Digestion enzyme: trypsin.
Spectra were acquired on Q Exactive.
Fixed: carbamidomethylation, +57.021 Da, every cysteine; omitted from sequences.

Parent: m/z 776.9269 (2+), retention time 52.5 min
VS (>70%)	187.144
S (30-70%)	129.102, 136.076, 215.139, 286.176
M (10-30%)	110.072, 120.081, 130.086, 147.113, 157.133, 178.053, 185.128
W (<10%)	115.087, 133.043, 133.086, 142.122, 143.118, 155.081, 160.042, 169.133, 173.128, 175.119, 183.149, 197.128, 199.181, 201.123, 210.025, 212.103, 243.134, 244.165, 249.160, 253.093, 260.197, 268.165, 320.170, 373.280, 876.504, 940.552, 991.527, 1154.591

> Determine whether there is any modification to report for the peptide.
No, none to report.

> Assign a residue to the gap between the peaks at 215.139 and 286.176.
The distance between the peaks is 71.037, which fits the residue mass of alanine (A), 71.037.

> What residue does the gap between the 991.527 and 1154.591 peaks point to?
The gap equals 163.064 and corresponds to tyrosine (Y), which has a residue mass of 163.063.

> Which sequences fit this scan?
{"TIALYDSSSLELIK": "99%"}

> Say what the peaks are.
129.10 [y1-H2O] | 130.09 [y1-NH3] | 136.08 [immonium Y] | 147.11 [y1] | 157.13 [internal IA-CO] | 173.13 [internal SL-CO] | 185.13 [internal IA] | 187.14 [a2] | 197.13 [b2-H2O] | 201.12 [internal SL] | 215.14 [b2] | 243.13 [internal LE] | 260.20 [y2] | 268.17 [b3-H2O] | 286.18 [b3] | 373.28 [y3] | 876.50 [y8] | 991.53 [y9] | 1154.59 [y10]